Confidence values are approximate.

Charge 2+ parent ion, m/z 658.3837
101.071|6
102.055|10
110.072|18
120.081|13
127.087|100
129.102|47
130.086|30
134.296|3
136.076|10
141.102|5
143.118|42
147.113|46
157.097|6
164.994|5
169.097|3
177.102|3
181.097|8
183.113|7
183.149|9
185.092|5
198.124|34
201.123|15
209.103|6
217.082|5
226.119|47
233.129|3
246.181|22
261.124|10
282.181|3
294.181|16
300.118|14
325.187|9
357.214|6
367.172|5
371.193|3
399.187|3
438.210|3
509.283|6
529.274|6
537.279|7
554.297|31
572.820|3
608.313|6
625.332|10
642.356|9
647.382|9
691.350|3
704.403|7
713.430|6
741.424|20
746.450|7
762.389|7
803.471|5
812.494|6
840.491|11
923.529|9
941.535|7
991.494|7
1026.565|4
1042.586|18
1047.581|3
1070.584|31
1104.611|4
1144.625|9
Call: AVSRDIVVTEVK (99%)
Calculated mass: 1314.7507 Da
Error: +1.6 ppm
Matched intensity: 40%
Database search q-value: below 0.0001
Organism: Mus musculus
Order not shown by the fragments: A1-D5
Peaks accounted for: 147.11 y(1); 246.18 y(2); 529.27 b(5); 642.36 b(6); 741.42 b(7); 840.49 b(8); 941.54 b(9); 1070.58 b(10); 129.10 y(1)-H2O; 130.09 y(1)-NH3; 357.21 y(3)-H2O; 625.33 b(6)-NH3; 923.53 b(9)-H2O; 143.12 a(2); 713.43 a(7); 812.49 a(8); 1042.59 a(10); 102.06 imm E

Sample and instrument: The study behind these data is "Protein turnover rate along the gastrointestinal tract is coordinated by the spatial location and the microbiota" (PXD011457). The sample was taken from Mus musculus. Sample conditions: fraction: SAX fraction pH 11. Cleavage enzyme: trypsin. The fragmentation method was HCD.